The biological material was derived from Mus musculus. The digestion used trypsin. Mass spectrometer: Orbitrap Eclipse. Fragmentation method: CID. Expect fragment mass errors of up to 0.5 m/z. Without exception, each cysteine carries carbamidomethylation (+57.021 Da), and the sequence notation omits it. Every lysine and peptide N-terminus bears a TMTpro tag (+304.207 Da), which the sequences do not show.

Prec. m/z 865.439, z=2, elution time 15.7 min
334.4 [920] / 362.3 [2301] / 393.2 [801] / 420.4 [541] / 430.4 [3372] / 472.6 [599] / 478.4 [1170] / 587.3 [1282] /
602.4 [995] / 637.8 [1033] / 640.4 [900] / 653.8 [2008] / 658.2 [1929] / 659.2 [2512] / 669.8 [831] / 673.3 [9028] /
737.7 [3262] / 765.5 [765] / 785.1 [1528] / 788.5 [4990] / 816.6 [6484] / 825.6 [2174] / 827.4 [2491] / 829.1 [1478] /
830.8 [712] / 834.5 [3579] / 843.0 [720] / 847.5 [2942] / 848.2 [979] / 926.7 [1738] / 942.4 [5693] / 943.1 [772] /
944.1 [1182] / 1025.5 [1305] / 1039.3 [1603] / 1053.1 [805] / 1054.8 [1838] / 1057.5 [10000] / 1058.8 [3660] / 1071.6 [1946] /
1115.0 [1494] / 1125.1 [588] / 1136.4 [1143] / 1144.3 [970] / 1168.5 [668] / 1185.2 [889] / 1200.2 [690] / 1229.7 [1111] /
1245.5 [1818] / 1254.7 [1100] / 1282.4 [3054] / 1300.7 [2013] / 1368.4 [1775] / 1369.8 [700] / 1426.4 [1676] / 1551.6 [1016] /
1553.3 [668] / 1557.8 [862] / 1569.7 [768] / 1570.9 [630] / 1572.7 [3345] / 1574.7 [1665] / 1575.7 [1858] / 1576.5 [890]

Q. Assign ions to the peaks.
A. y4 = 430.4; y6 = 602.4; y7 = 673.3; y10 = 942.4; y11 = 1071.6; y14 = 1368.4; b1 = 362.3; b4 = 659.2; b8 = 1057.5; b10 = 1229.7; b11 = 1300.7; y9-H2O = 827.4; y13-NH3 = 1254.7; a1 = 334.4; a12 = 1369.8; y8 or b5 = 788.5

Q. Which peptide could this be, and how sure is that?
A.
  GPAEEPGDATAPGTR	0.99

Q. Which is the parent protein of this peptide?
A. Succinate dehydrogenase assembly factor 1, mitochondrial (Sdhaf1, Q3U276), residues 80 to 94.

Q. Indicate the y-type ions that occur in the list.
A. y4, y6, y7, y10, y11 and y14.

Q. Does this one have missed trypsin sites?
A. Missed cleavages: none.